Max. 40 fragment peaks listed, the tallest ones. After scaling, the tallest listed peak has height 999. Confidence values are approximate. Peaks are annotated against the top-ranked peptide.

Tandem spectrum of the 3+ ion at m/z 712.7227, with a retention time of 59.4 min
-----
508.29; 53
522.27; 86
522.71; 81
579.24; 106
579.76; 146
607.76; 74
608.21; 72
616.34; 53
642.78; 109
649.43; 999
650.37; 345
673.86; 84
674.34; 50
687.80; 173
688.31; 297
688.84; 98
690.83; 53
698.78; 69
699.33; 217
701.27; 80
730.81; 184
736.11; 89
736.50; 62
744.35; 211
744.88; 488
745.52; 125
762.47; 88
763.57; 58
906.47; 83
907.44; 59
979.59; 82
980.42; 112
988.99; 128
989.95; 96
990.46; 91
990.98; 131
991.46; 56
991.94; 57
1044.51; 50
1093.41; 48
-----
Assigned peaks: 649.43 (y3 +PTK(+304.21)) | 762.47 (y4 +I) | 979.59 (y6 +GC(+57.02)) | 1093.41 (y7 +N) | 906.47 (b6) | 522.27 (b7^2 +H) | 579.76 (b8^2 +N) | 607.76 (b9^2 +G) | 688.31 (b10^2 +C(+57.02)) | 744.35 (b11^2 or y4-H2O) | 650.37 (y3 M+1) | 907.44 (b6 M+1)
Best match: (+304.21)-LGGTC(+57.02)LHNGC(+57.02)IPTK(+304.21)
Probability correct: 90%
Alternatives: none
Chemical formula: C79[13C]14H156N22[15N]4O26S2
Calculated mass: 2135.1477 Da
Protein: Dihydrolipoyl dehydrogenase (KY5_2165, A0A291Q6R6)
Neutral mass: 2135.146 Da
Residues the ladder does not order: L1-L6, P12-K14

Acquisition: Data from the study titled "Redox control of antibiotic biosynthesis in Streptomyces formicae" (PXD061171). The sample was prepared from Streptomyces formicae. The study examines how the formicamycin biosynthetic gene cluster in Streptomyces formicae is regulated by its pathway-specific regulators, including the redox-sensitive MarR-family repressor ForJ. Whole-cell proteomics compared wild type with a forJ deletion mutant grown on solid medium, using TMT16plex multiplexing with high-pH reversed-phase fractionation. Sample conditions: material: whole-cell biomass; medium: SFM agar; time: 5 days growth. Protease: trypsin. Instrument and fragmentation method: Orbitrap Eclipse, CID. Fragments were measured at unit resolution, so match them within 0.5 m/z.